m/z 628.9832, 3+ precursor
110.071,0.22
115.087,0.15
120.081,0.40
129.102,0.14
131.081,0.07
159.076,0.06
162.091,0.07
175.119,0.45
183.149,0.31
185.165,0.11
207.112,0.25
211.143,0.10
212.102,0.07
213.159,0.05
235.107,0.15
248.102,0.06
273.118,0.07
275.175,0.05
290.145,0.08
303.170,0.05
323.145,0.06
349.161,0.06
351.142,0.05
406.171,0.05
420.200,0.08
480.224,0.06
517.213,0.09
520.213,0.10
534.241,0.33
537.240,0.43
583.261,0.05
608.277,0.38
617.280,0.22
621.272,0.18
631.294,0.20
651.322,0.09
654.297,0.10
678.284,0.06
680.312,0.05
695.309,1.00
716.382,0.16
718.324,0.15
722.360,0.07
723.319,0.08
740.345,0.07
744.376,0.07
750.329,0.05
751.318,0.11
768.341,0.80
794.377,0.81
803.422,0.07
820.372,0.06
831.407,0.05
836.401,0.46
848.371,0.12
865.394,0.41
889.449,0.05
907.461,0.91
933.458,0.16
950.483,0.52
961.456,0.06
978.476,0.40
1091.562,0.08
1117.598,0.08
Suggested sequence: FSPNHANPIIVSAGW(+3.99)DR (0.90)
Calculated monoisotopic mass: 1883.9278 Da; Error: -0.0 ppm; Backbone bonds with an ion: 13 of 16; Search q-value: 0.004; Species: Spodoptera frugiperda; Measured neutral mass: 1883.928 Da; Order not shown by the fragments: F1-S2, P3-H5
Labelled peaks: 110.071 [imm(H)], 120.081 [imm(F)], 131.081 [internal-SA-28], 159.076 [internal-SA], 175.119 [y1], 183.149 [internal-PI-28], 185.165 [internal-IV-28], 207.112 [a2], 211.143 [internal-PI], 212.102 [internal-PN], 213.159 [internal-IV], 235.107 [b2], 248.102 [internal-GW(+3.99)], 273.118 [y2-17], 290.145 [y2], 323.145 [internal-NHA], 349.161 [internal-PNH], 406.171 [internal-SAGW(+3.99)], 420.200 [internal-PNHA], 480.224 [y3], 520.213 [y4-17], 534.241 [internal-PNHAN], 537.240 [y4], 583.261 [b5], 608.277 [y5], 631.294 [internal-PNHANP], 654.297 [b6], 678.284 [y6-17], 695.309 [y6], 740.345 [a7], 750.329 [b7-18], 751.318 [b7-17], 768.341 [b7], 794.377 [y7], 848.371 [b8-17], 865.394 [b8], 889.449 [y8-18], 907.461 [y8], 950.483 [a9], 961.456 [b9-17], 978.476 [b9], 1091.562 [b10], 1117.598 [y10]

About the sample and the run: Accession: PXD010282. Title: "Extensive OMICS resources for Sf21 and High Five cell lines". The study's record names Spodoptera frugiperda and Trichoplusia ni. Sample conditions: strain: Sf21; material: cells; extract: tryptic peptides, high pH reversed-phase prefractionated; method: MaxQuant Andromeda peak list, HCD FTMS. Protease used: trypsin. The peak lists were processed by MaxQuant, which moves fragments of known charge to their 1+ m/z.